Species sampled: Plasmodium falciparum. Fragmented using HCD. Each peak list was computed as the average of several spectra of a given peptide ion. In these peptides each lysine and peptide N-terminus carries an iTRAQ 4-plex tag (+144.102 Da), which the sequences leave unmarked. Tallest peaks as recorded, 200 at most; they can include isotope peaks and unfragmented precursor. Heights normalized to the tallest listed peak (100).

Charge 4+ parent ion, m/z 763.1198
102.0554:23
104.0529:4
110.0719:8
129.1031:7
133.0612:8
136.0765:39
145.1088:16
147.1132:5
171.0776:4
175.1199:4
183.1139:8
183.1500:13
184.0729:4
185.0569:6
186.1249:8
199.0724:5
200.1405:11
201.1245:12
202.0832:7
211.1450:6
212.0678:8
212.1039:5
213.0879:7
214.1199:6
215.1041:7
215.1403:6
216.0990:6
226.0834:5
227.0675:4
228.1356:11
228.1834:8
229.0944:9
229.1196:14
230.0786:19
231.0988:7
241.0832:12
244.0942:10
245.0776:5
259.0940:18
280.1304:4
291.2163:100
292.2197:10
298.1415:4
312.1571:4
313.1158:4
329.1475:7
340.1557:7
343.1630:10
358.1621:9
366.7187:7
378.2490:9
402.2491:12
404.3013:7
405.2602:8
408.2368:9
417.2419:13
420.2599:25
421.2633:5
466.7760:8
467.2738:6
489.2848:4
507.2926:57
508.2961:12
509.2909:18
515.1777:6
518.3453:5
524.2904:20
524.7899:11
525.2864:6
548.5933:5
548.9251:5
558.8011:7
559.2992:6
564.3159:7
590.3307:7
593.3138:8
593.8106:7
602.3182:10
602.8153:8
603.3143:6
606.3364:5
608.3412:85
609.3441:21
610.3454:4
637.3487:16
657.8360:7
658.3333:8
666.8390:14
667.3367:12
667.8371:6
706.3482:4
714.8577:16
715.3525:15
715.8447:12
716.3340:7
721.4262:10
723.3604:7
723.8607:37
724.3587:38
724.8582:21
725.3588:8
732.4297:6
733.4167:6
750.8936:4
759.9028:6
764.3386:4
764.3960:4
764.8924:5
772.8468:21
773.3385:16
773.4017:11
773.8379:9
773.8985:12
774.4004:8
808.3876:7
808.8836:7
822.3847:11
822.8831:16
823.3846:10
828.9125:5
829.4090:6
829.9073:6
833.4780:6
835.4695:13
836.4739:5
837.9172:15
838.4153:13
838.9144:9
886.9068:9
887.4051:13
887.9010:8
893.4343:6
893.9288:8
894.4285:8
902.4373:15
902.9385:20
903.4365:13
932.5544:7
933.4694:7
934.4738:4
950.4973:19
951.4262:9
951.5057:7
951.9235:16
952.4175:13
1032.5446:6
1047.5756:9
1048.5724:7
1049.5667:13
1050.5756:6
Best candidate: KNSNTVDS[Phospho]SENVEEVVDNLTSEK (fairly confident) / KNSNTVDSS[Phospho]ENVEEVVDNLTSEK (doubtful)
Calculated mass: 3048.4502 Da
Intensity explained: 74%
Identified fragments (first sequence): 291.2163 is y1 | 420.2599 is y2 | 507.2926 is y3 | 608.3412 is y4 | 721.4262 is y5 | 835.4695 is y6 | 950.4973 is y7 | 1049.5667 is y8 | 732.4297 is b4 | 366.7187 is b4(2+) | 833.4780 is b5 | 417.2419 is b5(2+) | 932.5544 is b6 | 466.7760 is b6(2+) | 1047.5756 is b7 | 524.2904 is b7(2+) | 772.8468 is b11(2+) | 822.3847 is b12(2+) | 886.9068 is b13(2+) | 951.4262 is b14(2+) | 402.2491 is y2-H2O | 489.2848 is y3-H2O | 590.3307 is y4-H2O | 933.4694 is y7-NH3 | 1032.5446 is y8-NH3 | 408.2368 is b5-H2O(2+) | 558.8011 is b8-H3PO4(2+) | 602.3182 is b9-H3PO4(2+) | 666.8390 is b10-H3PO4(2+) | 723.8607 is b11-H3PO4(2+) | 773.4017 is b12-H3PO4(2+) | 837.9172 is b13-H3PO4(2+) | 902.4373 is b14-H3PO4(2+) | 183.1139 is TV-H2O internal | 184.0729 is NS-H2O internal | 186.1249 is NV-CO internal | 200.1405 is NL-CO internal | 201.1245 is TV internal | 202.0832 is NS internal | 214.1199 is NV internal | 215.1041 is VD internal | 215.1403 is LT internal | 216.0990 is NT internal | 226.0834 is EN-H2O internal | 228.1356 is NL internal | 229.1196 is VE internal | 230.0786 is DN internal | 231.0988 is EE-CO internal | 241.0832 is EE-H2O internal | 244.0942 is EN internal | 259.0940 is EE internal | 329.1475 is VDN internal | 340.1557 is VEE-H2O internal | 343.1630 is ENV internal | 358.1621 is VEE internal | 102.0554 is immonium E | 145.1088 is intact tag | 292.2197 is y1+i | 421.2633 is y2+i | 467.2738 is b6(2+)+i | 508.2961 is y3+i | 524.7899 is b7(2+)+i | 525.2864 is b7(2+)+2i | 559.2992 is b8-H3PO4(2+)+i | 602.8153 is b9-H3PO4(2+)+i | 603.3143 is b9-H3PO4(2+)+2i | 609.3441 is y4+i | 610.3454 is y4+2i | 667.3367 is b10-H3PO4(2+)+i | 667.8371 is b10-H3PO4(2+)+2i | 724.3587 is b11-H3PO4(2+)+i | 724.8582 is b11-H3PO4(2+)+2i | 725.3588 is b11-H3PO4(2+)+3i | 773.3385 is b11(2+)+i | 773.8379 is b11(2+)+2i | 773.8985 is b12-H3PO4(2+)+i | 774.4004 is b12-H3PO4(2+)+2i | 822.8831 is b12(2+)+i | 823.3846 is b12(2+)+2i | 836.4739 is y6+i | 838.4153 is b13-H3PO4(2+)+i | 838.9144 is b13-H3PO4(2+)+2i | 887.4051 is b13(2+)+i | 887.9010 is b13(2+)+2i | 902.9385 is b14-H3PO4(2+)+i | 903.4365 is b14-H3PO4(2+)+2i | 934.4738 is y7-NH3+i | 951.5057 is y7+i | 951.9235 is b14(2+)+i | 952.4175 is b14(2+)+2i | 1048.5724 is b7+i | 1050.5756 is y8+i